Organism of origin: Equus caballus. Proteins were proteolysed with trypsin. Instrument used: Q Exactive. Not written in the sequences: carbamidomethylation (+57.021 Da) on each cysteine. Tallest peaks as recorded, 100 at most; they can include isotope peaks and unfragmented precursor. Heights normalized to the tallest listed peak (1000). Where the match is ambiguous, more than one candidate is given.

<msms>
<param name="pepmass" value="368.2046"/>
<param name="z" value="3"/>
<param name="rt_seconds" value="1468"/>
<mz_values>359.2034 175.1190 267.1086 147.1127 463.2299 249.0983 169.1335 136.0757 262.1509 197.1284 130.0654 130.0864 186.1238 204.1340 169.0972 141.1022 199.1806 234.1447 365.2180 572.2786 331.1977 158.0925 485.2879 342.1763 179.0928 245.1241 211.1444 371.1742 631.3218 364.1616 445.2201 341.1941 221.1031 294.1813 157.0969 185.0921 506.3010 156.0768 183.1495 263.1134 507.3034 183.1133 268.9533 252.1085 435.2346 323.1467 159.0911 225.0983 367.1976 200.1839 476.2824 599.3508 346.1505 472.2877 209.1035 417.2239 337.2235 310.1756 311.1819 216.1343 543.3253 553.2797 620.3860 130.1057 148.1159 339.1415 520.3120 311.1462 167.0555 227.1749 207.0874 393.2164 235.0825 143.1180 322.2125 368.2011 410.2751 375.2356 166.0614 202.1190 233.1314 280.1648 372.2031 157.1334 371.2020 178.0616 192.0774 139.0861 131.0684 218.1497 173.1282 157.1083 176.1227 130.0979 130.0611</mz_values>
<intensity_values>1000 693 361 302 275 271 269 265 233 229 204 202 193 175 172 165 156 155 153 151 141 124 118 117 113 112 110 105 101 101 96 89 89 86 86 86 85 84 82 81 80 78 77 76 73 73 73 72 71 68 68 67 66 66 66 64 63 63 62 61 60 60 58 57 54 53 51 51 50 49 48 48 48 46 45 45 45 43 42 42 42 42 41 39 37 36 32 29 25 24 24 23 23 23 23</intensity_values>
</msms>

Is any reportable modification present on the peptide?
No, none.

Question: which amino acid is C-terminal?
R, that is, arginine.

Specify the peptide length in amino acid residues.
The peptide has 10 residues.

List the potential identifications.
EHPVPALPSR 99%

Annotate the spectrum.
157.1083 -> y1-H2O | 158.0925 -> y1-NH3 | 175.1190 -> y1 | 176.1227 -> y1 13C | 245.1241 -> y2-NH3 | 249.0983 -> b2-H2O | 262.1509 -> y2 | 267.1086 -> b2 | 294.1813 -> internal PVP | 341.1941 -> y3-H2O | 342.1763 -> y3-NH3 | 346.1505 -> b3-H2O | 359.2034 -> y3 | 364.1616 -> b3 | 365.2180 -> internal PVPA | 435.2346 -> a4 | 445.2201 -> b4-H2O | 463.2299 -> b4 | 472.2877 -> y4 | 543.3253 -> y5 | 631.3218 -> b6

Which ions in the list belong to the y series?
y1, y2, y3, y4 and y5.

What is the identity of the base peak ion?
The peak at m/z 359.2034 belongs to y3, i.e. the last 3 residues (PSR), charge 1+.

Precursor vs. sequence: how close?
From the calculated m/z, 368.2050, an error of -1.0 ppm follows.